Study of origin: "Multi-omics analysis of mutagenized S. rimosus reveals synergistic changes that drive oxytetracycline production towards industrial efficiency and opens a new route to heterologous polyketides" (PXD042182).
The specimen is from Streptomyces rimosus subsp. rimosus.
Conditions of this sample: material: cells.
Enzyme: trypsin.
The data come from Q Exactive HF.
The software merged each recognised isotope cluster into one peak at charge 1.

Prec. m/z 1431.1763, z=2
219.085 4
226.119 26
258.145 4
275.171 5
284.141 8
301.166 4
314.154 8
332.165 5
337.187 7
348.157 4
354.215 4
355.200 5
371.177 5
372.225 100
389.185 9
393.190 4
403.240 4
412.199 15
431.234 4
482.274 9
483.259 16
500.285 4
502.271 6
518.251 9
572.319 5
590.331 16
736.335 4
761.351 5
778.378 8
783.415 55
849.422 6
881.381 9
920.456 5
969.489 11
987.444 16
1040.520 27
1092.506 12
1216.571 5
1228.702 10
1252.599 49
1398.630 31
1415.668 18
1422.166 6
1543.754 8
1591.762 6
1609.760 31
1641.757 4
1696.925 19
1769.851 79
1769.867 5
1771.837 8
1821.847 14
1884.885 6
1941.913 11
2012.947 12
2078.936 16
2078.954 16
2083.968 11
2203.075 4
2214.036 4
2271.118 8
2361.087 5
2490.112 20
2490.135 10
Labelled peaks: 275.171: y2; 372.225: y3; 500.285: y4; 783.415: y6; 969.489: y8; 1040.520: y9; 1252.599: y11; 1415.668: y12; 1543.754: y13; 1769.851: y15; 1884.885: y16; 1941.913: y17; 2012.947: y18; 2083.968: y19; 332.165: b3; 431.234: b4; 502.271: b5; 778.378: b7; 849.422: b8; 920.456: b9; 1092.506: b11; 1609.760: b15; 1821.847: b17; 2078.936: b20; 2490.135: b23; 258.145: y2-NH3; 354.215: y3-H2O; 355.200: y3-NH3; 482.274: y4-H2O; 483.259: y4-NH3; 1398.630: y12-NH3; 314.154: b3-H2O; 1591.762: b15-H2O; 403.240: a4; 1422.166: parent-H2O^2; 226.119: internal-QP; 284.141: internal-PW; 348.157: internal-AFE; 389.185: internal-SMVA; 412.199: internal-PWQ
Rank 1: ISMVAFEAAGDPEKYPDAGEPWQPQK [99%]
Modified residues: none | Monoisotopic mass: 2860.3378 Da | Precursor mass error: +0.1 ppm | Matched intensity: 77% | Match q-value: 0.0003 | Protein match: Mycothiol S-conjugate amidase (mca2, A0ABY3YZN6) | Species: Streptomyces rimosus | Neutral mass: 2860.338 Da